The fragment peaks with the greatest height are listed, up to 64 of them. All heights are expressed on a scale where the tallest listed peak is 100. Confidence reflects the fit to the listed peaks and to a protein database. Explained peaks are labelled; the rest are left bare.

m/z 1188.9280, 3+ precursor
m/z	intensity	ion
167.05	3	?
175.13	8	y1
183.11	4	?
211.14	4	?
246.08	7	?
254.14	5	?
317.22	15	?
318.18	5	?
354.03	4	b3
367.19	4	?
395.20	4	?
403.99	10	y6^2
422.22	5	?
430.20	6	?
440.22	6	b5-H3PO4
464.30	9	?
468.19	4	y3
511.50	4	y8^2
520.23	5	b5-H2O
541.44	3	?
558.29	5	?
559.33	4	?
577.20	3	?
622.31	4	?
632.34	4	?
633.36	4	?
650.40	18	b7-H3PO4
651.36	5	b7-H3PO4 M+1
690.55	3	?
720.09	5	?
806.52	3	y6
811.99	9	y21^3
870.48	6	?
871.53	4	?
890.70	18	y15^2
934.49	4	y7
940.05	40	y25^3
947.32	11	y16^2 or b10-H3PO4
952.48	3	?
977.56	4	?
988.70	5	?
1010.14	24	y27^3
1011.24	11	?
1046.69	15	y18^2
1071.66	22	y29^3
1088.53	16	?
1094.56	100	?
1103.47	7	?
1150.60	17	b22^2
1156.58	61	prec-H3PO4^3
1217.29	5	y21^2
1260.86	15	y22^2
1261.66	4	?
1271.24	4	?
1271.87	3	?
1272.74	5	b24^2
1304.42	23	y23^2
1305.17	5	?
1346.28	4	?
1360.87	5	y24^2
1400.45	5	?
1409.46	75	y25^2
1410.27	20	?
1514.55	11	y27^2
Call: SVS(+79.97)PSPLPLSSNNIAQISNGQQLMSQPQLHRR
Confidence: 0.60
Not ruled out: S(+79.97)VSPSPLPLSSNNIAQISNGQQLMSQPQLHRR 0.25; SVSPS(+79.97)PLPLSSNNIAQISNGQQLMSQPQLHRR 0.10
Positional isomers that this scan does not fully resolve.
Observed mass: 3563.762 Da

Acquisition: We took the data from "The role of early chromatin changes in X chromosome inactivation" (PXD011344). This one is from Mus musculus. Experimental condition: strain: TX1072 female embryonic stem cell line or derived clone; material: embryonic stem cell nuclear extract; extract: anti-FLAG immunoprecipitation, on-bead digest. Digestion enzyme: trypsin. Spectra were acquired by HCD fragmentation; the instrument was Orbitrap Fusion. Fragments were measured at unit resolution, so match them within 0.5 m/z.